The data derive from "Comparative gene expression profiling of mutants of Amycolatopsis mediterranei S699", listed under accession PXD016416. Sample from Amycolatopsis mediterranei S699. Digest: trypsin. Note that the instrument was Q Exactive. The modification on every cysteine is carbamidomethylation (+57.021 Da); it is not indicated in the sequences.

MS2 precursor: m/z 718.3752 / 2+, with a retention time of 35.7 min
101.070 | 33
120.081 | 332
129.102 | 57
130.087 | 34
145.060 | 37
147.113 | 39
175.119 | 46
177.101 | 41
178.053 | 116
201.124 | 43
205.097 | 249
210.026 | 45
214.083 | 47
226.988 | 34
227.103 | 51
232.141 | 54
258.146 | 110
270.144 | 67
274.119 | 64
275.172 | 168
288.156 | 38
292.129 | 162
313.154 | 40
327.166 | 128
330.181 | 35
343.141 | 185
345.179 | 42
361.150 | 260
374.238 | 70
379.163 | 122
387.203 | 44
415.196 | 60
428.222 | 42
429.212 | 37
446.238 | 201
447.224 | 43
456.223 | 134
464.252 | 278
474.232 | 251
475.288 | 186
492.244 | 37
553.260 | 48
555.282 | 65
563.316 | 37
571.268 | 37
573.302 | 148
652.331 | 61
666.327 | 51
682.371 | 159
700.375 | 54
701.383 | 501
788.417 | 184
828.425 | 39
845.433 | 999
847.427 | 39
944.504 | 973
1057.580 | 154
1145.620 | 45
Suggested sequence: FGSSIVGSPETVQK (prob. 99%)
Modifications: none; Molecular formula: C63H102N16O22; Calculated monoisotopic mass: 1434.7355 Da; Matched intensity: 76%; Bonds covered: 11 of 13; Protein match: FMN-linked alkanal monooxygenase (RAM_09045, A0A9R0U747); Order taken from the database: F1-G2, P9-E10
Fragment assignments: 101.07 -> Q immonium, 120.08 -> F immonium, 129.10 -> y1-H2O, 130.09 -> y1-NH3, 145.06 -> internal GS, 147.11 -> y1, 177.10 -> a2, 201.12 -> internal SI, 205.10 -> b2, 227.10 -> internal PE, 258.15 -> y2-NH3, 270.14 -> internal SSI-H2O, 274.12 -> b3-H2O, 275.17 -> y2, 288.16 -> internal SSI, 292.13 -> b3, 345.18 -> internal GSSI, 361.15 -> b4-H2O, 374.24 -> y3, 379.16 -> b4, 464.25 -> a5, 474.23 -> b5-H2O, 475.29 -> y4, 492.24 -> b5, 555.28 -> internal PETVQ, 573.30 -> b6-H2O, 701.38 -> y6, 788.42 -> y7, 845.43 -> y8, 944.50 -> y9, 1057.58 -> y10